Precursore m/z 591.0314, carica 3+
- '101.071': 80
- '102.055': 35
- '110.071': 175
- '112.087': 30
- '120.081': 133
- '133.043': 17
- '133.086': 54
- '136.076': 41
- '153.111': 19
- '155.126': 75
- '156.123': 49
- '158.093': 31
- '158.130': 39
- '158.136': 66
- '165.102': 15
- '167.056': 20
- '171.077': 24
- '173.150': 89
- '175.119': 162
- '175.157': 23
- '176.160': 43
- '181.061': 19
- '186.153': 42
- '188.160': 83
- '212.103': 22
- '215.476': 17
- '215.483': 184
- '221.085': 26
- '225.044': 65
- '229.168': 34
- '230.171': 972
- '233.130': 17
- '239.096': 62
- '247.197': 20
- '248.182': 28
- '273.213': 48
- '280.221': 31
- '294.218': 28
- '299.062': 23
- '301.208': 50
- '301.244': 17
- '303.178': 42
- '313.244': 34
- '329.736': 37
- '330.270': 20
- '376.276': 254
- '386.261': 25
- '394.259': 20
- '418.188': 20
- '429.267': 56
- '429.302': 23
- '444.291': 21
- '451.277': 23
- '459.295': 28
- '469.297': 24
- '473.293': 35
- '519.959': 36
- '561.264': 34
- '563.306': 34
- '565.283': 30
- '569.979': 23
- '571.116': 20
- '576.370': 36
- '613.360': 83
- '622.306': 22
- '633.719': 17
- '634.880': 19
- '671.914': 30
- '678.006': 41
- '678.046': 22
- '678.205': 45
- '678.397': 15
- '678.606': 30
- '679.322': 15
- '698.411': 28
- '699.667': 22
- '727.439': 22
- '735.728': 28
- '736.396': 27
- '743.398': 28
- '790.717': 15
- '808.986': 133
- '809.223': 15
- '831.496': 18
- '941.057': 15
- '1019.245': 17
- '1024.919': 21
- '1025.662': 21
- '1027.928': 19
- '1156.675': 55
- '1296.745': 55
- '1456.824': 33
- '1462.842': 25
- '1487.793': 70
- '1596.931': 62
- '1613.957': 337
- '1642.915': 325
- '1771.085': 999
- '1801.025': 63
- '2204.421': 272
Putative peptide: [+229.1629]-AQGPK[+229.1629]GGGNAVK[+229.1629] (90%)
Modified residues: a TMT 6/10/11-plex tag on the N-terminus, a TMT 6/10/11-plex tag on K5 and a TMT 6/10/11-plex tag on K12; Calculated mass: 1770.0721 Da; Precursor error: +0.2 ppm; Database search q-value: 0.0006; Protein: Peptidyl-prolyl cis-trans isomerase NIMA-interacting 4 (PIN4, Q9Y237); Observed mass: 1770.072 Da; Order not fixed by the main ion series: G3-K5, G6-N9
Matched peaks:
| m/z | ion |
|---|---|
| 376.276 | y1 |
| 831.496 | y7 |
| 671.914 | y10^2 |
| 301.208 | b1 |
| 429.267 | b2 |
| 613.360 | b9^2 |
| 1296.745 | b10 |
| 698.411 | b11^2 |
| 727.439 | y11-NH3^2 |
| 273.213 | a1 |
| 1771.085 | p |
| 101.071 | imm. Q |
| 230.171 | cleaved tag |

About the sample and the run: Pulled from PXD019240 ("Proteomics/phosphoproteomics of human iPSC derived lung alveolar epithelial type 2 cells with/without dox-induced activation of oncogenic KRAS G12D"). Material from Homo sapiens was analysed. Recorded for this sample: strain: iPSC line with NKX2-1 GFP and SFTPC tdTomato reporters; material: iPSC-derived alveolar epithelial type 2 cells; genotype: doxycycline-inducible KRAS G12D in AAVS1; extract: whole proteome; tmt mix: doxycycline vs vehicle. Digestion protease: trypsin. Acquisition instrument: Q Exactive HF-X. Fragment m/z values are singly charged equivalents where a charge could be assigned, and as recorded otherwise.